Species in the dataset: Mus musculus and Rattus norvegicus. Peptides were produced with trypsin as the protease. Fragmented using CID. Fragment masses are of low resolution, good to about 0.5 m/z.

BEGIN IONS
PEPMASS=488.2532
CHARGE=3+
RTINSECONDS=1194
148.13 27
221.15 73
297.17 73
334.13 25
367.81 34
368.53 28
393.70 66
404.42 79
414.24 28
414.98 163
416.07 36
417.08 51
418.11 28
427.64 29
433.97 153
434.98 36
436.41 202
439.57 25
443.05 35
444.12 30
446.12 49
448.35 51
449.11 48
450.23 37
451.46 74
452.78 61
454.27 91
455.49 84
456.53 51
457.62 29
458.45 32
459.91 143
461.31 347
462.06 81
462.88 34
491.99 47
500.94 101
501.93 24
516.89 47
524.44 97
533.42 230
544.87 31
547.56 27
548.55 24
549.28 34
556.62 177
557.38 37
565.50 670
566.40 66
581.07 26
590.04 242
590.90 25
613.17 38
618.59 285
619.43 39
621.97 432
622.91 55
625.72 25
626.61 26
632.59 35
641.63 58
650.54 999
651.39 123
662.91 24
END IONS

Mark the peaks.
y4 = 549.28 | y7 2+ +HGK = 436.41 | y8 2+ +E = 500.94 | y9 2+ +E = 565.50 | y10 2+ +I = 621.97 | y10 3+ = 414.98 | y11 2+ +G = 650.54 | y11 3+ = 433.97 | b2 +YG = 221.15 | b3 +I = 334.13

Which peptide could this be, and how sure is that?
YGIEEHGKVKM[+15.9949]R
ID confidence: 99%

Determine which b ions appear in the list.
b2 and b3.